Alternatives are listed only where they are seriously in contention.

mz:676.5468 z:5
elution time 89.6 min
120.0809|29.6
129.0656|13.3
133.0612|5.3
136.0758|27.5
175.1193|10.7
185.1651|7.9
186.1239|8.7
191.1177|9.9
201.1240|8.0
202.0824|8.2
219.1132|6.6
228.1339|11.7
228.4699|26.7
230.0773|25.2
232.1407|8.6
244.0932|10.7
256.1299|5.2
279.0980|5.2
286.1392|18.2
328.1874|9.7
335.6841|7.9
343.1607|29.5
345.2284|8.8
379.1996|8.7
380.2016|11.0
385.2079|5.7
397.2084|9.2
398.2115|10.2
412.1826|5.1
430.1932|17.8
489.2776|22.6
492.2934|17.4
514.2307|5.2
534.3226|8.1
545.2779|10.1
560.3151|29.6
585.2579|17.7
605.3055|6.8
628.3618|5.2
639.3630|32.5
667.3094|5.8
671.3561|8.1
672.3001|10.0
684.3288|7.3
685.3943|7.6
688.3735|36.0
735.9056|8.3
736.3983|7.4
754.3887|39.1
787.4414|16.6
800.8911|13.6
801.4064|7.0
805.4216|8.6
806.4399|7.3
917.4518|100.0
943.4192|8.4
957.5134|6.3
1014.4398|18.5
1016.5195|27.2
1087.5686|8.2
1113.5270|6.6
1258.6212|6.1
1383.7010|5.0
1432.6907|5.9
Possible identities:
1. AFAMIIDKLEEDINSSMTNSTAASRPPVTLR (weak, 60%)
Measured neutral mass: 3377.698 Da
Identified fragments: immonium F at 120.0809, y1 at 175.1193, a2 at 191.1177, y3-H2O++ at 186.1239, y14++ at 735.9056, y10++ at 534.3226, b2 at 219.1132, y12++ at 628.3618
Probably mixed in: NDLSPASSGNAVYDFFIGR [z=3] - b2 at 230.0773, y2 at 232.1407, b3 at 343.1607, y3 at 345.2284, b4 at 430.1932, y4 at 492.2934, y5 at 639.3630, y6 at 754.3887, y7 at 917.4518, b10 at 943.4192, y8 at 1016.5195, b12 at 1113.5270, y11 at 1258.6212, y13 at 1432.6907

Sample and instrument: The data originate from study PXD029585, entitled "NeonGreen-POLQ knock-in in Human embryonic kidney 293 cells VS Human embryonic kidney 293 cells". Origin (species): Homo sapiens. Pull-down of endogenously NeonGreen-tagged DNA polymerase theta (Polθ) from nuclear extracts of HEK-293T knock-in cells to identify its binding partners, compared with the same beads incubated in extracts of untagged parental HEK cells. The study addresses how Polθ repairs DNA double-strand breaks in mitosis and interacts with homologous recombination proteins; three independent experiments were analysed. Sample conditions: strain: HEK-293T; material: nuclear extract; extract: mNeonGreen-Trap immunoprecipitation. Digested with trypsin. Fragment spectra were generated by HCD and measured on Orbitrap Exploris 480.